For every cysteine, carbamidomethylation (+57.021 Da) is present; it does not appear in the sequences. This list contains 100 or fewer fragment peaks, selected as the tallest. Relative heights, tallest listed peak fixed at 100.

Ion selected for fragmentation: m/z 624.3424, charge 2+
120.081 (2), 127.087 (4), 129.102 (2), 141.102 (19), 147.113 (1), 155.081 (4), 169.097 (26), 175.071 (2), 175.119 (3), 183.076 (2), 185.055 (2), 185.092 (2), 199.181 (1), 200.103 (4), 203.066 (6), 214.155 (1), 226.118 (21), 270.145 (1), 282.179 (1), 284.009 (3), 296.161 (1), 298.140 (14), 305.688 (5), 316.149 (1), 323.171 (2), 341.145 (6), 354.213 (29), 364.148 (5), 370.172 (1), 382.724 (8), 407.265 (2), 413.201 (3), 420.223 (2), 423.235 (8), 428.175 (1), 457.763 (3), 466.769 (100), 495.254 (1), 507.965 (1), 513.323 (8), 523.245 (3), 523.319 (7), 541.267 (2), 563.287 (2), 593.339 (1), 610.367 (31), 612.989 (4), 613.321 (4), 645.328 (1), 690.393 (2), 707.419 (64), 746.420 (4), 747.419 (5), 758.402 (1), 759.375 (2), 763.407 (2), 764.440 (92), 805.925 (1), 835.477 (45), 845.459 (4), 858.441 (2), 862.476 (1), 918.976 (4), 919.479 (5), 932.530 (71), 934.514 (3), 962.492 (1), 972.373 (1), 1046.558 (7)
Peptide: DSLPAGPPPQIR
Posterior probability: 0.99
PTMs: none
Theoretical neutral mass: 1246.6670 Da
Error: +2.6 ppm
Intensity explained: 82%
Backbone bonds with an ion: 7 of 11
Species: Homo sapiens
Residues whose order the peaks leave open: D1-S2, P8-I11
Marked peaks:
* 175.119 = y1
* 610.367 = y5
* 707.419 = y6
* 354.213 = y6(2+)
* 764.440 = y7
* 382.724 = y7(2+)
* 835.477 = y8
* 932.530 = y9
* 466.769 = y9(2+)
* 203.066 = b2
* 316.149 = b3
* 413.201 = b4
* 541.267 = b6
* 593.339 = y5-NH3
* 690.393 = y6-NH3
* 747.419 = y7-NH3
* 185.055 = b2-H2O
* 298.140 = b3-H2O
* 175.071 = a2
* 127.087 = internal GP-CO
* 141.102 = internal PA-CO
* 155.081 = internal GP
* 169.097 = internal PA
* 226.118 = internal PQ
* 282.179 = internal LPA
* 323.171 = internal PPQ
* 420.223 = internal PPPQ

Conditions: This one is from Homo sapiens. Spectra were acquired by HCD fragmentation.